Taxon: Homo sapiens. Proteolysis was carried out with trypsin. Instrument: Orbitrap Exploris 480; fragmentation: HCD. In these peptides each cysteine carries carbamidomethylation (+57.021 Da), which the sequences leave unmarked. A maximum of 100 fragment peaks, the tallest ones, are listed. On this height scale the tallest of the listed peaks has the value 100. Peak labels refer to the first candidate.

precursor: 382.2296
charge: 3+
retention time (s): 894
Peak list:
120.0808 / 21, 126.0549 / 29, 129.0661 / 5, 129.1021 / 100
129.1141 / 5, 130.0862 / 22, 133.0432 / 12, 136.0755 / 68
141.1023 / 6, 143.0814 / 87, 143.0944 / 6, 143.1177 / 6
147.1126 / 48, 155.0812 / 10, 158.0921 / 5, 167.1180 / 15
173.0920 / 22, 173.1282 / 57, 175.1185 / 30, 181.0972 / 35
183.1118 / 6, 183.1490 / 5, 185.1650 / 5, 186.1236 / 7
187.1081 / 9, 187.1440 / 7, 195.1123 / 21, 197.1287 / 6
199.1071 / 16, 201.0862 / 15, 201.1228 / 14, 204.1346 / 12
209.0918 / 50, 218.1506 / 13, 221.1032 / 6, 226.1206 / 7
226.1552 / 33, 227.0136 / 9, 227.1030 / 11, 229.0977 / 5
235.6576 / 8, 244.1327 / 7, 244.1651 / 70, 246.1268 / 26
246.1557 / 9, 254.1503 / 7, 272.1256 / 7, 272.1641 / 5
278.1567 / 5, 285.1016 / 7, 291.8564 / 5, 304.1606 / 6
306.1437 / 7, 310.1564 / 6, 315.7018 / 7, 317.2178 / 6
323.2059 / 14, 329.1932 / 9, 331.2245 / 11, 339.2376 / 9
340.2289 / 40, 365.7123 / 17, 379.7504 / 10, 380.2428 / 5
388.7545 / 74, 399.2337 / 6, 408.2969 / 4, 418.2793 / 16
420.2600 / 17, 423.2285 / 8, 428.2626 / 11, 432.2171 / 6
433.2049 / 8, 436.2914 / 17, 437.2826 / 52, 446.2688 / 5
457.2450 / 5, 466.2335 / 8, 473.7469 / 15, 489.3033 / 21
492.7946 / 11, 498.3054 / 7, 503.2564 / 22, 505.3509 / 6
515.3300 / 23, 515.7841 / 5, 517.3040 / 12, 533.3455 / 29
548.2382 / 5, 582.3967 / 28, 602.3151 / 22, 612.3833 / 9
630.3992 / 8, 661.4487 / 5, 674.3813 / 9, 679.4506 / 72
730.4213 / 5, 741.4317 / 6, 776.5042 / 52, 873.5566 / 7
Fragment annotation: y1 at 147.1126 | y2 at 244.1651 | y5 at 582.3967 | y6 at 679.4506 | y6++ at 340.2289 | y7 at 776.5042 | y7++ at 388.7545 | y8 at 873.5566 | y8++ at 437.2826 | y8+++ at 291.8564 | b2 at 143.0814 | b3 at 272.1256 | b5 at 466.2335 | y1-H2O at 129.1021 | y1-NH3 at 130.0862 | y2-H2O at 226.1552 | y3-H2O at 339.2376 | y7-NH3++ at 380.2428 | y9-H2O++ at 492.7946 | a3 at 244.1327 | internal PPK at 323.2059 | internal PPPK at 420.2600 | internal PPKI at 436.2914 | internal PPPKI at 533.3455 | internal PPPPKI at 630.3992
Potential peptides: {"AAEPPPPKIPK": "secure, 99%"}
Mods: none
Formula: C54H89N13O14
Theoretical neutral mass: 1143.6652 Da
Precursor mass error: +1.5 ppm
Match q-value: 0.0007
Protein: Cyclin-K (CCNK, O75909)
Protein positions: 347-357
Observed mass: 1143.667 Da
Residues whose order the peaks leave open: P7-I9